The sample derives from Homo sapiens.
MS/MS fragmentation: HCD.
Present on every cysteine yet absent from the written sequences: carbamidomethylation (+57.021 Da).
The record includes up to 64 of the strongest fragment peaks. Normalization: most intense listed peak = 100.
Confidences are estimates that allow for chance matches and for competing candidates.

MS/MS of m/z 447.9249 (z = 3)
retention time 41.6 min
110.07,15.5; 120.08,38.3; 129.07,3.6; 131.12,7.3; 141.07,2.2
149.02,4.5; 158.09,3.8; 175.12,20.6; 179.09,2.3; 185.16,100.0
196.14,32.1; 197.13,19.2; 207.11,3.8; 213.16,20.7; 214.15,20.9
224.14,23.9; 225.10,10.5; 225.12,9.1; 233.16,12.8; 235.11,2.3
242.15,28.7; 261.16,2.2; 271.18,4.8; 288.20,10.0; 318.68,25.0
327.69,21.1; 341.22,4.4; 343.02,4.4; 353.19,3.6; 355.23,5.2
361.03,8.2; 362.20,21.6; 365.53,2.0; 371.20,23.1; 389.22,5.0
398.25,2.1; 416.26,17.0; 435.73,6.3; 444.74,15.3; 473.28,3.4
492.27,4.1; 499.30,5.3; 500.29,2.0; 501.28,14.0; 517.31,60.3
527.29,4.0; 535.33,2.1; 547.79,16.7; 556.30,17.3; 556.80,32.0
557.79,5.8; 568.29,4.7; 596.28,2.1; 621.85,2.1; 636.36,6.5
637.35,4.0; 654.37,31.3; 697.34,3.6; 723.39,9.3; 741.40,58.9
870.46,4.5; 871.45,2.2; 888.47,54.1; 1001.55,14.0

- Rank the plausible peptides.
    VLQLFSHTQLR: 99%

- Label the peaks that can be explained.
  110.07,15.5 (immonium H); 120.08,38.3 (immonium F); 129.07,3.6 (?); 131.12,7.3 (?); 141.07,2.2 (?)
149.02,4.5 (?); 158.09,3.8 (y1-NH3+); 175.12,20.6 (y1+); 179.09,2.3 (?); 185.16,100.0 (a2+)
196.14,32.1 (?); 197.13,19.2 (?); 207.11,3.8 (internal FS-CO); 213.16,20.7 (b2+); 214.15,20.9 (internal LQ-CO)
224.14,23.9 (?); 225.10,10.5 (internal SH); 225.12,9.1 (?); 233.16,12.8 (internal LF-CO); 235.11,2.3 (internal FS)
242.15,28.7 (internal LQ); 261.16,2.2 (internal LF); 271.18,4.8 (y2-NH3+); 288.20,10.0 (y2+); 318.68,25.0 (y5-H2O++)
327.69,21.1 (y5++); 341.22,4.4 (b3+); 343.02,4.4 (?); 353.19,3.6 (?); 355.23,5.2 (internal LQL)
361.03,8.2 (?); 362.20,21.6 (y6-H2O++); 365.53,2.0 (?); 371.20,23.1 (y6++); 389.22,5.0 (internal QLF)
398.25,2.1 (y3-H2O+); 416.26,17.0 (y3+); 435.73,6.3 (y7-H2O++); 444.74,15.3 (y7++); 473.28,3.4 (?)
492.27,4.1 (y8-H2O++); 499.30,5.3 (y4-H2O+); 500.29,2.0 (y4-NH3+); 501.28,14.0 (y8++); 517.31,60.3 (y4+)
527.29,4.0 (?); 535.33,2.1 (?); 547.79,16.7 (?); 556.30,17.3 (y9-H2O++); 556.80,32.0 (y9-NH3++)
557.79,5.8 (?); 568.29,4.7 (?); 596.28,2.1 (?); 621.85,2.1 (y10++); 636.36,6.5 (y5-H2O+)
637.35,4.0 (?); 654.37,31.3 (y5+); 697.34,3.6 (?); 723.39,9.3 (y6-H2O+); 741.40,58.9 (y6+)
870.46,4.5 (y7-H2O+); 871.45,2.2 (y7-NH3+); 888.47,54.1 (y7+); 1001.55,14.0 (y8+)